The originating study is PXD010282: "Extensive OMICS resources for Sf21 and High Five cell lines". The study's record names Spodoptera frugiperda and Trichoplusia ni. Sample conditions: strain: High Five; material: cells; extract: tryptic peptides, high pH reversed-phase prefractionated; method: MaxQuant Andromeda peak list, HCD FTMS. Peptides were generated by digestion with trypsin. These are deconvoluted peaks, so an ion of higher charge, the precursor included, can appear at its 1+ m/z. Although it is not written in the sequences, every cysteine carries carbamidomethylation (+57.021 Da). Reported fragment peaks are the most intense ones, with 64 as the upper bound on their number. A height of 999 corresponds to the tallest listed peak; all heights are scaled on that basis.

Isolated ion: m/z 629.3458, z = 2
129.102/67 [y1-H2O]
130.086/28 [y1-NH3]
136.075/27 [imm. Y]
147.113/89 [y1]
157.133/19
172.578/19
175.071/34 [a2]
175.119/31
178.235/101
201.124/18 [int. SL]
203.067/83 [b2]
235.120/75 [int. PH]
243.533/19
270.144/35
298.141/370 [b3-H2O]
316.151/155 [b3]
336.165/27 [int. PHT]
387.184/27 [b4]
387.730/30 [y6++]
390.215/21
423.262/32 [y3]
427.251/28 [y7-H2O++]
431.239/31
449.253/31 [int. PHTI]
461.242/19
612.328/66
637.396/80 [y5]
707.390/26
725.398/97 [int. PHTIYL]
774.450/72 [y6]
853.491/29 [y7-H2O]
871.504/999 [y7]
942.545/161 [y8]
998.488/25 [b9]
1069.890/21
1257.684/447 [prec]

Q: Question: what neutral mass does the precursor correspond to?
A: Evaluating 2 × (m/z − 1.00728) gives 1256.677 Da.

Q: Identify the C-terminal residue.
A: Lysine (K)

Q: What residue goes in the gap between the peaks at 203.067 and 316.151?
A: The gap comes to 113.084. The residue that fits is leucine or isoleucine (L/I), residue mass 113.084.

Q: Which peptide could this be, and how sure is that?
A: DSLAPHTIYLK
Assignment confidence: 0.99

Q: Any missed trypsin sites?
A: No missed cleavages.

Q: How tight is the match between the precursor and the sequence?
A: The calculated m/z is 629.3455, so the error is +0.4 ppm.

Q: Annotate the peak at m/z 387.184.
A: The m/z 387.184 peak is b4, meaning the first 4 residues (DSLA), charge 1+.

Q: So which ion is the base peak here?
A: mz=871.504; ion=y7; description=the last 7 residues (PHTIYLK), charge 1+